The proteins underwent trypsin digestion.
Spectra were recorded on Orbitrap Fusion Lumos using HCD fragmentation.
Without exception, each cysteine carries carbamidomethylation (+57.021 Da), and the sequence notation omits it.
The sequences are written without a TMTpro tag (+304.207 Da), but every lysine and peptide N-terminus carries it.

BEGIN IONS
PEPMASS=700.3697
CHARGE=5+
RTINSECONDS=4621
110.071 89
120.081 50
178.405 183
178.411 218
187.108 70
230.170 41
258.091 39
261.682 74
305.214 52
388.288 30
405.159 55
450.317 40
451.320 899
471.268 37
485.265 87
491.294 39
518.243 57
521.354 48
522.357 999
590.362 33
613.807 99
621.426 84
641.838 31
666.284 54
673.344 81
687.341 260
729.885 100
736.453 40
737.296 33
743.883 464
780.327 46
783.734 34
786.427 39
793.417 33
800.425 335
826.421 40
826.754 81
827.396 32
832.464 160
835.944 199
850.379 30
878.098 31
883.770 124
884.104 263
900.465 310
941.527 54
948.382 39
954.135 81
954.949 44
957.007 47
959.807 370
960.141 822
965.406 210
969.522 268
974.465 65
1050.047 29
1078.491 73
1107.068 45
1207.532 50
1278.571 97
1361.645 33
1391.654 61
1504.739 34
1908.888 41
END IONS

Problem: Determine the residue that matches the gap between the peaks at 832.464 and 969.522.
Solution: With a residue mass of 137.059, histidine (H) matches the gap of 137.058.

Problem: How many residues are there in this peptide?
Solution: Its length is 26 residues.

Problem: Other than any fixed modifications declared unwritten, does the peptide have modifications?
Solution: No, nothing to report.

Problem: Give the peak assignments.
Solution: Imm-H = 110.071, Imm-F = 120.081, int. PC = 258.091, y_2^2+ = 261.682, tag ion = 305.214, int. PCF = 405.159, y_1 = 451.320, b_6^2+ = 485.265, b_1 = 491.294, int. PCFI = 518.243, y_2 = 522.357, b_2 = 590.362, b_8^2+ = 613.807, y_3 = 621.426, b_9^2+ = 687.341, y_4 = 736.453, b_10^2+ = 743.883, b_18^3+ = 783.734, y_12^2+ = 793.417, b_11^2+ = 800.425, b_19^3+ = 826.421, b_19^3+ 13C = 826.754, b_5 = 832.464, b_12^2+ = 835.944, b_21^3+ = 883.770, b_21^3+ 13C = 884.104, b_13^2+ = 900.465, a_6 = 941.527, b_14^2+ = 957.007, b_23^3+ = 959.807, b_23^3+ 13C = 960.141, b_6 = 969.522

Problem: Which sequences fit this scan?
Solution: WVGGQHPCFIIAEIGQNHQGDLDVAK - 99%

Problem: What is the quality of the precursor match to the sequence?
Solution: A theoretical m/z of 700.3707 puts the error at -1.4 ppm.